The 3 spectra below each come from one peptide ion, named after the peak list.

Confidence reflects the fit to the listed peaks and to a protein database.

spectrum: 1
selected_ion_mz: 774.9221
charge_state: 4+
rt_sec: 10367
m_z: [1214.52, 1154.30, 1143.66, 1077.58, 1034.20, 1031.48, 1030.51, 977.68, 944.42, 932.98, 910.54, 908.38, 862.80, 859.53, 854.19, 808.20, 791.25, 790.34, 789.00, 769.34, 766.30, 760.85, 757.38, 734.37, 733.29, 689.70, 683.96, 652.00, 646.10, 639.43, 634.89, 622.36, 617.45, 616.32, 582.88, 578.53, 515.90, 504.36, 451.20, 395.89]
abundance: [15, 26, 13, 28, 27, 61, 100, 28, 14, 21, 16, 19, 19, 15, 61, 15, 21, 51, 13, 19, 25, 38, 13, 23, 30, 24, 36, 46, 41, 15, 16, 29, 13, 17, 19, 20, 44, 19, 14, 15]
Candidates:
* [TMT6plex]-GGGGFGAGPGPGGLQSGQTIALPAQGLIEFR | 0.90
Elemental formula: C135[13C]4H219N38[15N]O41
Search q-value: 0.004
Matched peaks: {"y9": 1030.51, "y9 13C": 1031.48, "b8": 790.34, "y9(2+)": 515.90, "b7": 733.29, "b21(2+)": 977.68, "y21(2+)": 1077.58, "b22(2+)": 1034.20, "y23(2+)": 1154.30, "y6": 734.37, "b8 13C": 791.25, "b20-H2O(2+)": 932.98, "b14(2+)": 634.89, "y11": 1214.52, "b10": 944.42, "y3": 451.20, "y10": 1143.66}

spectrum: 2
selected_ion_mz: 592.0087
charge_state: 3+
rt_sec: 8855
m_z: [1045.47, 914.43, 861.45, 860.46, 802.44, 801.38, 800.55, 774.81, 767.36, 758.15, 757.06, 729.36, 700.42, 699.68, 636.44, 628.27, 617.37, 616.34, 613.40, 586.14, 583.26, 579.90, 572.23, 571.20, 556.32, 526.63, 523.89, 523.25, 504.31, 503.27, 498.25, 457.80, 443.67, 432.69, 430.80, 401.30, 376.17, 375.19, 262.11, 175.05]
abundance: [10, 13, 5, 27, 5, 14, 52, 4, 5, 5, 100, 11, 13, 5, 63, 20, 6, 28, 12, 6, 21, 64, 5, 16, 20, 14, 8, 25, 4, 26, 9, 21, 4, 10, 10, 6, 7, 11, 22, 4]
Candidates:
* [TMT6plex]-TIQNDIMLLQLSR | 0.99
Elemental formula: C74[13C]4H137N20[15N]O23S
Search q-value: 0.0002
Matched peaks: {"b11(2+)": 757.06, "b8(2+)": 579.90, "b9(2+)": 636.44, "b12(2+)": 800.55, "y5": 616.34, "y7": 860.46, "y4": 503.27, "b7(2+)": 523.25, "y2": 262.11, "b6(2+)": 457.80, "b6": 914.43, "b10(2+)": 700.42, "y6": 729.36, "y3": 375.19, "b7": 1045.47, "y7(2+)": 430.80, "b5(2+)": 401.30, "y5 13C": 617.37, "parent-H2O(3+)": 586.14, "y7 13C": 861.45, "y4 13C": 504.31, "y1": 175.05}

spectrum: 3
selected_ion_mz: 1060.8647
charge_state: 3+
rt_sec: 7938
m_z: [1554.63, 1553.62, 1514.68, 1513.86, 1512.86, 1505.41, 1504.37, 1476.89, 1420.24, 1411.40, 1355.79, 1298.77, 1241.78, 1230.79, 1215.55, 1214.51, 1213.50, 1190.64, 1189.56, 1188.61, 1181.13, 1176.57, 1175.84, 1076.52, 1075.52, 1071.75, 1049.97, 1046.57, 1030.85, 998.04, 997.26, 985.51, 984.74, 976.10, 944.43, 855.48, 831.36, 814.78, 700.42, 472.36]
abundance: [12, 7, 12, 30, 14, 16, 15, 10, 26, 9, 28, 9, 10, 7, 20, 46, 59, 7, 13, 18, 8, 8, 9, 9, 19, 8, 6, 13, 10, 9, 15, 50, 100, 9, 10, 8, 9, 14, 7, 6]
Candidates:
* [TMT6plex]-LENNMLMLPSVRPQDAGTYVC[Carbamidomethyl]TATNR | 0.90
Elemental formula: C131[13C]4H223N38[15N]O43S3
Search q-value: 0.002
Matched peaks: {"b15(2+)": 984.74, "y11": 1213.50, "y11 13C": 1214.51, "b7": 1075.52, "b8": 1188.61, "y18(2+)": 997.26, "b8 13C": 1189.56, "b6": 944.43, "b7 13C": 1076.52, "b5": 831.36, "y21(2+)": 1175.84, "y15(2+)": 855.48, "b4": 700.42, "y14": 1553.62, "b2": 472.36}

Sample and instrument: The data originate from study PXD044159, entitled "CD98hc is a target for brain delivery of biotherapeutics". Material from Homo sapiens was analysed. The study engineers an Fc-based transport vehicle binding CD98hc (SLC3A2) to carry antibodies across the blood-brain barrier, and characterises its kinetics and biodistribution in knock-in mice and cynomolgus monkeys. These runs are TMT-multiplexed proteomics of isolated brain vessels (capillaries), likely used to profile membrane transporter targets such as CD98hc at the blood-brain barrier. The runs are two TMT sets, each split into 8 high-pH fractions. For digestion, trypsin was used. Instrument: Orbitrap Fusion; fragmentation: CID. Fragment masses are of low resolution, good to about 0.5 m/z.